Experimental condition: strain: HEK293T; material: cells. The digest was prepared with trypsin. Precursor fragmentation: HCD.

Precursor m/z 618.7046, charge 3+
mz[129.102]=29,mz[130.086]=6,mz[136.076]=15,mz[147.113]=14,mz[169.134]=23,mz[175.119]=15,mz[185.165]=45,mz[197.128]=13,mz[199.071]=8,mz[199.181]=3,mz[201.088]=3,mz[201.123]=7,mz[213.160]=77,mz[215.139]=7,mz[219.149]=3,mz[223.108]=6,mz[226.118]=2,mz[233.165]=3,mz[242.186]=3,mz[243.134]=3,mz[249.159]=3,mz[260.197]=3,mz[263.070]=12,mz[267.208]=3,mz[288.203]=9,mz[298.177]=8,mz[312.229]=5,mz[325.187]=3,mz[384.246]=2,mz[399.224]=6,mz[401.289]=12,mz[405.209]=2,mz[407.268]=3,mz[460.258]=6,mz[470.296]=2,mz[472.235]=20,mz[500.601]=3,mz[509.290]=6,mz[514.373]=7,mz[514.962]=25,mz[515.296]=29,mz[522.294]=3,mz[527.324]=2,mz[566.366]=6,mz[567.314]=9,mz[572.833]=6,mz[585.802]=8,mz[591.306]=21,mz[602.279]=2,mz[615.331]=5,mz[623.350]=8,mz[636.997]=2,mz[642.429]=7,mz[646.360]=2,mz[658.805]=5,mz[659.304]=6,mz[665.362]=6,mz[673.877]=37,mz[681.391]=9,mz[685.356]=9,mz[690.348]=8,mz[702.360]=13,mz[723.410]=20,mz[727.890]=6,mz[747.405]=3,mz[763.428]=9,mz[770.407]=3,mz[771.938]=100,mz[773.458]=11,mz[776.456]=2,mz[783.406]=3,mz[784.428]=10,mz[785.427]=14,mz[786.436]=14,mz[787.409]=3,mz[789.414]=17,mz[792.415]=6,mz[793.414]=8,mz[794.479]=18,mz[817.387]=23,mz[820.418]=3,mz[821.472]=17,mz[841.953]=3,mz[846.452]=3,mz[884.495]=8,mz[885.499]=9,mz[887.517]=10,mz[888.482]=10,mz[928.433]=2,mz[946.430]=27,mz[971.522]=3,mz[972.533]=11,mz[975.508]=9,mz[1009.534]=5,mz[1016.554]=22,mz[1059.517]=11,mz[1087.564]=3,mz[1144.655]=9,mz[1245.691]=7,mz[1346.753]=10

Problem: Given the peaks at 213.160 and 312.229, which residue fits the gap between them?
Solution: The match is valine (V): gap 99.069, residue mass 99.068.

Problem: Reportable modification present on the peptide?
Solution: No.

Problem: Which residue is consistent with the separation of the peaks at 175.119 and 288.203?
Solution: It works out to 113.084, which fits leucine or isoleucine (L/I) (residue mass 113.084).

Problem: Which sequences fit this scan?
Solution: {"VLVPVTTKENMQILLR": 0.99}

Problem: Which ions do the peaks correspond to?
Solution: 175.119 -> y1, 288.203 -> y2, 401.289 -> y3, 514.373 -> y4, 642.429 -> y5, 887.517 -> y7, 1016.554 -> y8, 1144.655 -> y9, 572.833 -> y9++, 1245.691 -> y10, 623.350 -> y10++, 1346.753 -> y11, 673.877 -> y11++, 723.410 -> y12++, 771.938 -> y13++, 514.962 -> y13+++, 821.472 -> y14++, 213.160 -> b2, 312.229 -> b3, 665.362 -> y11-NH3++, 763.428 -> y13-NH3++, 185.165 -> a2, 169.134 -> int(VP-CO), 197.128 -> int(VP), 201.123 -> int(VT), 298.177 -> int(PVT), 399.224 -> int(PVTT), 515.296 -> y13+++ isotope